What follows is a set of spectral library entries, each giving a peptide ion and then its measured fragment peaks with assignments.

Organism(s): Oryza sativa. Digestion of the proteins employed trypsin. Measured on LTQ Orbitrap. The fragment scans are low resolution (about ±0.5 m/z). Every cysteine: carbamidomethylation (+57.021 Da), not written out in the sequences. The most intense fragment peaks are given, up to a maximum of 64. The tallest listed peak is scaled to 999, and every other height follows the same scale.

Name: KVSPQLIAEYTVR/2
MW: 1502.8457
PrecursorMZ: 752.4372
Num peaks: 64
228.4 38
279.3 39
297.2 40 b3-H2O
315.3 93 b3
339.2 54
375.3 54 y3
426.1 91 y7++
523.4 24 b5-NH3
538.2 356 y4
539.2 93 y4 isotope
540.2 39
547.1 26 y9++
595.3 166 y10++
595.9 78
610.1 35
620.7 35
638.8 154 y11++
639.5 34
653.3 83 b6
659.3 105
660.1 50
667.3 160 y5
688.0 35
693.7 47
715.9 28
716.8 204
720.5 24 y6-H2O
721.5 48
725.8 48
726.9 26
730.2 74
731.3 516
732.3 46
733.3 28
734.6 85
735.5 33
737.8 106
738.4 638 y6
739.4 85 y6 isotope
743.3 294 precursor-H2O++
744.0 98
766.4 36 b7
837.4 51 b8
851.5 487 y7
852.5 75 y7 isotope
866.5 30
948.4 27 b9-H2O
949.4 31 b9-NH3
964.4 228 y8
965.7 97
966.5 122 b9
967.4 56 b9 isotope
1012.9 50
1075.6 31 y9-NH3
1092.5 87 y9
1189.6 999 y10
1190.7 300 y10 isotope
1258.6 56 y11-H2O
1259.8 24
1276.6 709 y11
1277.7 210 y11 isotope
1329.5 73
1375.6 246 y12
1376.6 69 y12 isotope
P(correct): 99%

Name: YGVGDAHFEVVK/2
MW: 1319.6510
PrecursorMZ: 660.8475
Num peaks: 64
221.1 54 b2
246.0 48 y2
275.1 65
302.3 45
329.3 57
345.4 53
415.2 69
435.3 43
446.1 44
464.2 53
473.6 46
474.3 183 y4
492.0 194 b5
492.8 44
501.3 522 y9++
501.9 88
527.5 77
528.4 41
538.3 54
545.3 46 b6-H2O
550.8 500 y10++
563.0 42
579.4 475 y11++
594.0 44
618.8 201
619.5 115
620.4 47
621.4 191 y5
624.3 116
625.1 999
627.3 62
632.6 49
633.7 69
642.9 72
643.7 78
648.4 64
651.7 520 precursor-H2O++
652.4 181
653.0 55
682.5 45
700.2 212 b7
701.2 80 b7 isotope
758.4 302 y6
759.4 63 y6 isotope
829.4 495 y7
830.4 79 y7 isotope
847.3 128 b8
897.2 89
940.8 65
944.4 305 y8
945.4 59 y8 isotope
976.2 184 b9
977.1 44 b9 isotope
993.5 53
1001.4 681 y9
1002.5 129 y9 isotope
1011.5 44
1075.4 348 b10
1076.4 114 b10 isotope
1100.4 68 y10
1156.4 47 b11-H2O
1173.8 60
1174.4 481 b11
1175.3 153 b11 isotope
P(correct): 99%

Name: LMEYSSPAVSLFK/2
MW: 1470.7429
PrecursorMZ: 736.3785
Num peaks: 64
217.1 72 a2
245.1 155 b2
294.2 45 y2
374.2 209 b3
407.2 41 y3
424.1 56
425.4 41
431.3 33
442.9 58
493.6 54
494.4 549 y4
508.4 34
509.3 79 a4
537.2 190 b4
578.3 70
587.4 60
593.2 85 y5
596.3 122 a5
605.5 194 y11-H2O++
606.3 53
614.4 93 y11++
624.2 184 b5
664.5 37 y6
675.2 63
679.8 60 y12++
685.0 33
693.1 133 b6-H2O
695.7 36
703.9 106
704.7 85
711.3 226 b6
716.1 77
717.5 65
718.4 435
727.4 36 precursor-H2O++
761.4 928 y7
797.2 43
848.4 784 y8
858.3 66
872.8 38
879.3 33 b8
882.4 44
899.4 166
917.6 50 y9-H2O
932.9 35
935.5 999 y9
936.6 50 y9 isotope
942.3 39
960.3 136 b9-H2O
965.7 51
978.4 293 b9
1047.3 37
1062.5 49
1080.6 38 y10-H2O
1098.5 884 y10
1099.4 38 y10 isotope
1114.5 37
1160.2 48
1178.5 49 b11
1191.3 40
1209.6 101 y11-H2O
1227.5 885 y11
1307.5 33 b12-H2O
1325.2 65
P(correct): 99%

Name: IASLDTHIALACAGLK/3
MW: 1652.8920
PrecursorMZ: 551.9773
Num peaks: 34
185.2 24 b2
367.0 11
417.2 21 b8-H2O++
445.7 11
452.7 42 b9-H2O++
461.7 10
465.9 15
475.4 11
484.7 94 y14-H2O+++
490.8 14
500.4 11
508.5 12
509.4 31 b10-H2O++
515.9 15
518.0 15
525.0 39
530.2 14
531.2 19
531.8 23
578.0 82 y11++
619.4 54 y6
635.5 72 y12++
664.8 11
691.8 46 y13++
720.3 20 b7-H2O
726.5 50 y14-H2O++
732.3 47 y7
735.5 999 y14++
739.7 13
761.9 54 y15-H2O++
762.5 11
771.0 169 y15++
803.4 41 y8
922.4 17
P(correct): 99%

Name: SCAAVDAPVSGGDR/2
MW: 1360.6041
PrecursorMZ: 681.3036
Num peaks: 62
228.0 21
248.0 28 b2
301.0 13
303.2 13
319.1 101 b3
322.2 13
329.1 12
347.0 22 y3
362.1 15
372.0 94 b4-H2O
390.1 160 b4
398.2 19
404.2 56 y4
418.2 10
443.5 16
444.3 21
460.4 11
461.2 58 a5
471.1 108 b5-H2O
489.1 279 b5
491.3 135 y5
513.5 16
542.2 14
558.0 19
560.3 35
576.3 38 a6
584.2 17
585.5 12
586.2 102 b6-H2O
590.5 20
604.2 122 b6
608.9 30
609.7 18
628.0 387
629.0 70
639.1 19
646.4 21
647.3 18
653.8 32
654.9 14
657.1 220 b7-H2O
659.2 10
662.6 14
663.4 45
664.4 12
669.2 33 y7-H2O
670.3 11
671.4 28
672.4 43 precursor-H2O++
687.2 11
758.3 318 y8
842.4 12
853.3 11
855.6 15
871.5 74 b9
873.4 999 y9
958.4 33 b10
972.4 351 y10
973.3 14 y10 isotope
1043.4 167 y11
1114.4 140 y12
1187.4 15
P(correct): 99%